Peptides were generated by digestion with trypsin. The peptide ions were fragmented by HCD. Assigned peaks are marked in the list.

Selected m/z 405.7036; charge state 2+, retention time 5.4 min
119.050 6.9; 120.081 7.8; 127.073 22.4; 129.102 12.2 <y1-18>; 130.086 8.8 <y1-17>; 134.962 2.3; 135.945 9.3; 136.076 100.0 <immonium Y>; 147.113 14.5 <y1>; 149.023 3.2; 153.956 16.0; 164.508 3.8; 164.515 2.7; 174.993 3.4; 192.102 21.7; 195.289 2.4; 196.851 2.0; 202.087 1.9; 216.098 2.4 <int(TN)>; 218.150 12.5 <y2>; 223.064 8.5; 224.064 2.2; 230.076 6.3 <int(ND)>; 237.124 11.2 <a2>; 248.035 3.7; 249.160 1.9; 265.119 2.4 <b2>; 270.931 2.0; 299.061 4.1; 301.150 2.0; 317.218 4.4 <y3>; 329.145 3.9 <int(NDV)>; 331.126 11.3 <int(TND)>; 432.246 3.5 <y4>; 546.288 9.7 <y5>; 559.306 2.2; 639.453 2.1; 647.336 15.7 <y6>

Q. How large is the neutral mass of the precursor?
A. A neutral mass of 809.393 Da follows from (m/z − 1.00728) × 2.

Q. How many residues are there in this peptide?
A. The peptide is 7 residues long.

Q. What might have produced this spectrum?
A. YTNDVAK
Estimated confidence: secure, 99%

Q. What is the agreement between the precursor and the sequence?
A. The calculated m/z equals 405.7032; accordingly, the error equals +0.9 ppm.

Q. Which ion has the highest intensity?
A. The ion observed at m/z 136.076 is immonium Y. It represents the immonium ion of tyrosine.